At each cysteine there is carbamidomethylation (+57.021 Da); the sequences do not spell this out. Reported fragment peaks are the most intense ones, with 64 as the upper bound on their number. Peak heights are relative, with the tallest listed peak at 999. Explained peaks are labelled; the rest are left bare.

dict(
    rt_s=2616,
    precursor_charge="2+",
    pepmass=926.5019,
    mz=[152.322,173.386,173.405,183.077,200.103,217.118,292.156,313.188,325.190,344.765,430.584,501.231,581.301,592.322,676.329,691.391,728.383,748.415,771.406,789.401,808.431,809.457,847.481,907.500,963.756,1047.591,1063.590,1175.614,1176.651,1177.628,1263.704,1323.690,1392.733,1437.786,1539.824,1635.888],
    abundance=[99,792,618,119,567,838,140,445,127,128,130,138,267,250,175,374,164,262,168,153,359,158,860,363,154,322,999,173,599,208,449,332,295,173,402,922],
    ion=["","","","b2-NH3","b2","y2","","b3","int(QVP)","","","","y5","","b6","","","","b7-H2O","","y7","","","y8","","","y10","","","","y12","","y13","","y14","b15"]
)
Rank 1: AQLFESLGVVNIHQVPT (almost certain)
PTMs: none
Formula: C84H134N22O25
Mass error: +0.1 ppm
Matched intensity: 51%
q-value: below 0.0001
Protein: Large ribosomal subunit protein uL5 (rplE, A0A0D8FXN9)
Residues: 21-37
Organism: Ferrimicrobium acidiphilum
Observed mass: 1850.989 Da
Specificity: one end was not made by the enzyme
Order not shown by the fragments: A1-Q2, G8-V9, N11-I12, H13-V15, P16-T17

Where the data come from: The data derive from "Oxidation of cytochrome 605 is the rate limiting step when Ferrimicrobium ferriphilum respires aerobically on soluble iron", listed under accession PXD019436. Species of origin: Ferrimicrobium acidiphilum DSM 19497. Sample conditions: run type: fraction series; strain: DSM 19497; material: cells; fraction: basic reverse phase fraction 02. Protein cleavage by trypsin. Peptides were fragmented with HCD and the spectra were recorded on Orbitrap Fusion.